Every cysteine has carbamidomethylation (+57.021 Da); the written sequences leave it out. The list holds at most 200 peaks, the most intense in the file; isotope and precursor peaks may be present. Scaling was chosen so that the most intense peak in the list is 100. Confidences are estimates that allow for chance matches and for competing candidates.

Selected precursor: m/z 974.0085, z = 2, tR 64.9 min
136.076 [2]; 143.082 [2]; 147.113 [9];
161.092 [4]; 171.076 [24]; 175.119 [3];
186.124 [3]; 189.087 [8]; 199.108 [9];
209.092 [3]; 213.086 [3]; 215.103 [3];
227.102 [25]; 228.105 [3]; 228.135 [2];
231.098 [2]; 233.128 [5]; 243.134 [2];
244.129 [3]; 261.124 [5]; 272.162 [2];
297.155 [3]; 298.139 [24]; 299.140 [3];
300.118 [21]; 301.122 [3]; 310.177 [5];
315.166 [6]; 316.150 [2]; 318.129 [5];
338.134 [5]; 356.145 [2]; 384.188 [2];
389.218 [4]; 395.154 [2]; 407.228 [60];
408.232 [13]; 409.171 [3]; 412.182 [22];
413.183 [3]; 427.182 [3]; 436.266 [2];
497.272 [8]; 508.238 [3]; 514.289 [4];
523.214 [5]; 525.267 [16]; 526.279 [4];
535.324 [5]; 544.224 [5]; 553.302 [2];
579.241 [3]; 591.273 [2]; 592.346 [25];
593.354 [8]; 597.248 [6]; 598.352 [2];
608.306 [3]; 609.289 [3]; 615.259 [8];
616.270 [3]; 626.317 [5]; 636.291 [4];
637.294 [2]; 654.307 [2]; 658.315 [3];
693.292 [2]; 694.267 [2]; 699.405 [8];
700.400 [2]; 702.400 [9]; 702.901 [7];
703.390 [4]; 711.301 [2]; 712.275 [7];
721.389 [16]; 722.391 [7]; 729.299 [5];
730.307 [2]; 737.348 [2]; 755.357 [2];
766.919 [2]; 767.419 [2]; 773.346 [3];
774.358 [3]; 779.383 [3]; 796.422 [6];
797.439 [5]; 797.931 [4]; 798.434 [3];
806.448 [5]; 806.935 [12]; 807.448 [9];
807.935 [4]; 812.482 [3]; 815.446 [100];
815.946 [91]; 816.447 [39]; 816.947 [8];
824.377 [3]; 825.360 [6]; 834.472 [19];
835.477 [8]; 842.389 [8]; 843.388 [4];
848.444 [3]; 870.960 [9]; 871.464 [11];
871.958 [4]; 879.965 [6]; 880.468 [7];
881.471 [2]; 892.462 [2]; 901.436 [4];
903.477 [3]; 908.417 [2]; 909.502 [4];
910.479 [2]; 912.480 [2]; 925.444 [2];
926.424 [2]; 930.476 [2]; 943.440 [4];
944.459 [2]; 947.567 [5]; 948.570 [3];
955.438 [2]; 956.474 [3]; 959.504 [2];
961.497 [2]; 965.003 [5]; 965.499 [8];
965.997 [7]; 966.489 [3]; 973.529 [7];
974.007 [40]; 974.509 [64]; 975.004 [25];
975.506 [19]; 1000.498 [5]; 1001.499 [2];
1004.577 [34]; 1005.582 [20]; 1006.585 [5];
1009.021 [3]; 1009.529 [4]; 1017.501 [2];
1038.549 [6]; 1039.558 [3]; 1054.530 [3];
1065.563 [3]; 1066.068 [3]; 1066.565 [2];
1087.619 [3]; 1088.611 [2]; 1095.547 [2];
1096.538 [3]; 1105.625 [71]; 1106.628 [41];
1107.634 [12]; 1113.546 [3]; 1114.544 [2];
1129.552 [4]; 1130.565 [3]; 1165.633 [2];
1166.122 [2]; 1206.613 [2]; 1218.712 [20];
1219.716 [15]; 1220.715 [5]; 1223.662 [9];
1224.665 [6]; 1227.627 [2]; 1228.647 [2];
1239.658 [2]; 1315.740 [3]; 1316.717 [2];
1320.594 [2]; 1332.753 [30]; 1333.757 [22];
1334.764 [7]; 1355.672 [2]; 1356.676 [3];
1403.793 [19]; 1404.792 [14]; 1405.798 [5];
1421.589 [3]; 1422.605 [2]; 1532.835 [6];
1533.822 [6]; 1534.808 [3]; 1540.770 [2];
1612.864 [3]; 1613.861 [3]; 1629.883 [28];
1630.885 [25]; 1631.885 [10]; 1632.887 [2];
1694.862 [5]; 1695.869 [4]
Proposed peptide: STEPEANITGLLEGKPYK
Confidence: very strong
Modified residues: none; Share of listed intensity explained: 81%; Bond coverage: 15 of 17; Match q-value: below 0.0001; Measured neutral mass: 1946.002 Da
Assignments: 136.076 [imm. Y], 147.113 [y1], 161.092 [a2], 171.076 [b2-18], 186.124 [internal GK], 189.087 [b2], 199.108 [internal EP-28], 209.092 [internal EP-18], 213.086 [internal TE-18], 227.102 [internal EP], 228.105 [internal EP M+1], 228.135 [internal NI], 231.098 [internal TE], 233.128 [internal PY-28], 243.134 [internal LE], 261.124 [internal PY], 272.162 [internal ITG], 297.155 [internal EGK-18], 298.139 [internal PEA], 299.140 [internal PEA M+1], 300.118 [b3-18], 301.122 [b3-18 M+1], 310.177 [y2], 315.166 [internal EGK], 318.129 [b3], 338.134 [internal EPE-18], 356.145 [internal EPE], 389.218 [y3-18], 407.228 [y3], 408.232 [y3 M+1], 412.182 [internal PEAN], 413.183 [internal PEAN M+1], 427.182 [internal EPEA], 525.267 [internal PEANI], 535.324 [y4], 544.224 [b5], 592.346 [y5], 593.354 [y5 M+1], 597.248 [b6-18], 615.259 [b6], 626.317 [internal PEANIT], 702.400 [y13^2], 702.901 [y13^2 M+1], 711.301 [b7-18], 712.275 [b7-17], 721.389 [y6], 722.391 [y6 M+1], 729.299 [b7], 730.307 [b7 M+1], 766.919 [y14^2], 767.419 [y14^2 M+1], 806.448 [y15-18^2], 806.935 [y15-17^2], 815.446 [y15^2], 815.946 [y15^2 M+1], 816.447 [y15^2 M+2], 816.947 [y15^2 M+3], 824.377 [b8-18], 825.360 [b8-17], 834.472 [y7], 835.477 [y7 M+1], 842.389 [b8], 843.388 [b8 M+1], 870.960 [y16-18^2], 871.464 [y16-18^2 M+1], 871.958 [y16-18^2 M+2], 879.965 [y16^2], 880.468 [y16^2 M+1], 943.440 [b9], 965.003 [parent-18^2], 965.499 [parent-17^2], 965.997 [parent-17^2 M+1], 974.007 [parent^2], 974.509 [parent^2 M+1], 975.004 [parent^2 M+2], 975.506 [parent^2 M+3], 1004.577 [y9], 1005.582 [y9 M+1], 1006.585 [y9 M+2], 1087.619 [y10-18], 1105.625 [y10], 1106.628 [y10 M+1], 1107.634 [y10 M+2], 1113.546 [b11], 1114.544 [b11 M+1], 1218.712 [y11], 1219.716 [y11 M+1], 1220.715 [y11 M+2], 1332.753 [y12], 1333.757 [y12 M+1], 1334.764 [y12 M+2], 1355.672 [b13], 1356.676 [b13 M+1], 1403.793 [y13], 1404.792 [y13 M+1], 1405.798 [y13 M+2], 1532.835 [y14], 1612.864 [y15-17], 1613.861 [y15-17 M+1], 1629.883 [y15], 1630.885 [y15 M+1], 1631.885 [y15 M+2], 1632.887 [y15 M+3]

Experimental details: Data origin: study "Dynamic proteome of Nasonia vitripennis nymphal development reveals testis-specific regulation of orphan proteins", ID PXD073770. This one is from Nasonia vitripennis. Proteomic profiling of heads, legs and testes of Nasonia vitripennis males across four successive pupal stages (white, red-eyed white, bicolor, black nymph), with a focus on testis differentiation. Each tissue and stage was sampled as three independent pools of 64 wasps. Proteins were cut into peptides with trypsin. For these measurements the instrument was Q Exactive HF.